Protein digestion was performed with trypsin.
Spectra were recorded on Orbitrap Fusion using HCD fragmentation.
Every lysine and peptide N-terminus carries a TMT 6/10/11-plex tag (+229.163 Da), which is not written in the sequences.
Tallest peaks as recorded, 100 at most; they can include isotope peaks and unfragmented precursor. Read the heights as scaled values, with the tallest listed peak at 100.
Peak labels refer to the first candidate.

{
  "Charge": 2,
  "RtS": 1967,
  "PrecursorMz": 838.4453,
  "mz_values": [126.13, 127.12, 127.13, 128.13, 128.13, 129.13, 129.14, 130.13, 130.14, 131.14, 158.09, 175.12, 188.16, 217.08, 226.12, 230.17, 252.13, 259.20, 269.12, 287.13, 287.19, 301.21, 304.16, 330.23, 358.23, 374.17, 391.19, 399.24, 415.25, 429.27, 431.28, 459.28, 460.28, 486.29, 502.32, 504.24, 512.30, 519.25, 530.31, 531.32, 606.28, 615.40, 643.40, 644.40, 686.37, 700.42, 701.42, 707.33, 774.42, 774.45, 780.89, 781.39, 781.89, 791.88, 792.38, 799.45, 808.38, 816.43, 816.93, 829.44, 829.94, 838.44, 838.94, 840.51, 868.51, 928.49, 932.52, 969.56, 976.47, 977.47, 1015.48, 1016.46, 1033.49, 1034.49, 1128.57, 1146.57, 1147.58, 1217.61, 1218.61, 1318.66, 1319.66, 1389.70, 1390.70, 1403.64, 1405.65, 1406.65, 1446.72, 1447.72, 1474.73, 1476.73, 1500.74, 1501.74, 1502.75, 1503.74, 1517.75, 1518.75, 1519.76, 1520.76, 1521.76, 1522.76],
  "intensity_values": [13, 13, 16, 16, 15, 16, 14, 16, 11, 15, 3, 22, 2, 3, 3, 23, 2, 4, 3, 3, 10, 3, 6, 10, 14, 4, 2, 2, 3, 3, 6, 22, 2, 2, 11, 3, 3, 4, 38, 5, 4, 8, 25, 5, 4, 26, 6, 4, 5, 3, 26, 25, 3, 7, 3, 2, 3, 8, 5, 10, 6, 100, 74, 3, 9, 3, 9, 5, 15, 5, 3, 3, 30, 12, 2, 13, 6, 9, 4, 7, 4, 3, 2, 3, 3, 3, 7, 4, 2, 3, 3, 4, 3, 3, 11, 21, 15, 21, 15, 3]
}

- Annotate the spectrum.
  {"175.12": "y1 +R", "304.16": "y2 +E", "391.19": "y3 +S", "519.25": "y5 +GA", "606.28": "y6 +S", "707.33": "y7 +T", "808.38": "y8 +T", "976.47": "y10 +PA", "1033.49": "y11 +G", "1146.57": "y12 +L", "1217.61": "y13 +A", "1318.66": "y14 +T", "1389.70": "y15 +A", "287.19": "b1 +G", "358.23": "b2 +A", "459.28": "b3 +T", "530.31": "b4 +A", "643.40": "b5 +L", "700.42": "b6 +G", "868.51": "b8 +PA", "969.56": "b9 +T", "158.09": "y1-NH3", "287.13": "y2-NH3", "374.17": "y3-NH3", "1015.48": "y11-H2O", "1016.46": "y11-NH3", "1128.57": "y12-H2O", "512.30": "b4-H2O", "259.20": "a1", "330.23": "a2", "431.28": "a3", "502.32": "a4", "615.40": "a5", "840.51": "a8", "829.44": "precursor-H2O 2+", "838.44": "precursor 2+", "217.08": "int SE", "226.12": "int GPA", "230.17": "whole tag", "126.13": "reporter", "127.12": "reporter", "127.13": "reporter", "128.13": "reporter", "128.13": "reporter", "129.13": "reporter", "129.14": "reporter", "130.13": "reporter", "130.14": "reporter", "131.14": "reporter", "460.28": "b3 iso1", "531.32": "b4 iso1", "644.40": "b5 iso1", "701.42": "b6 iso1", "829.94": "precursor-H2O 2+ iso1", "838.94": "precursor 2+ iso1", "977.47": "y10 iso1", "1034.49": "y11 iso1", "1147.58": "y12 iso1", "1218.61": "y13 iso1", "1319.66": "y14 iso1", "1390.70": "y15 iso1"}

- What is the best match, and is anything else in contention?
  GATALGPATTSGASER [secure]